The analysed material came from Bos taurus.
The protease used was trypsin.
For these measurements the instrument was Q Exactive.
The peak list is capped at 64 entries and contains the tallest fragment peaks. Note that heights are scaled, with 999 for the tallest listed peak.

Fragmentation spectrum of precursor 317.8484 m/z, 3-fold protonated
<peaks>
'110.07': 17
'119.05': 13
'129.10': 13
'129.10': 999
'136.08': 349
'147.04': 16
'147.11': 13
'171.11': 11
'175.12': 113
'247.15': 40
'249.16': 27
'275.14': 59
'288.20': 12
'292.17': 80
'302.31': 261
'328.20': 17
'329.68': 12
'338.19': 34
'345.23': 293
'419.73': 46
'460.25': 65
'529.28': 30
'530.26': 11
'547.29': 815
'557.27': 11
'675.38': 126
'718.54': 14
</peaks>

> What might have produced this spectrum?
IYKSDGIR
Confidence: 0.99

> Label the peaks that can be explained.
175.12: y1, 288.20: y2, 345.23: y3, 460.25: y4, 547.29: y5, 675.38: y6, 338.19: y6^2, 419.73: y7^2, 328.20: y3-NH3, 529.28: y5-H2O, 530.26: y5-NH3, 329.68: y6-NH3^2, 249.16: a2, 171.11: internal GI, 292.17: internal YK, 136.08: immonium Y